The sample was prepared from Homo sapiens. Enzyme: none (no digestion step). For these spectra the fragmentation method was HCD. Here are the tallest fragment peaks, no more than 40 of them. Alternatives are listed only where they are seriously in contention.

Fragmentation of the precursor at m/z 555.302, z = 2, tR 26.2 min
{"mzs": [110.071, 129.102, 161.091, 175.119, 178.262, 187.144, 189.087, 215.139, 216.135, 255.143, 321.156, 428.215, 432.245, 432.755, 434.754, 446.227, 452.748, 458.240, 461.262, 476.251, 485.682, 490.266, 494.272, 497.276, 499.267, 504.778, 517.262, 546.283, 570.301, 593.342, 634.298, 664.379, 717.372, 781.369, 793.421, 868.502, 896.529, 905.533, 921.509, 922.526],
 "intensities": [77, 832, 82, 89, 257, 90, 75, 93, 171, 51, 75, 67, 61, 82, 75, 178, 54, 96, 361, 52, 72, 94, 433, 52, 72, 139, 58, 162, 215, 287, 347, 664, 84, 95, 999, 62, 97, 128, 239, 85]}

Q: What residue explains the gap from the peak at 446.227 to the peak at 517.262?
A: The observed gap, 71.035, agrees with the residue mass of alanine (A), 71.037.

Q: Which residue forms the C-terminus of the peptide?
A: Arginine, symbol R.

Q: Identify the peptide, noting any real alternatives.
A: TSKEAVGVYR [99%]

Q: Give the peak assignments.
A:
793.421 y7
664.379 y6
494.272 y4
461.262 y8^2
593.342 y5
921.509 y8
446.227 b4
216.135 int(SK)
504.778 y9^2
175.119 y1
161.091 a2
321.156 y2-NH3
189.087 b2
428.215 b4-H2O
517.262 b5
452.748 y8-NH3^2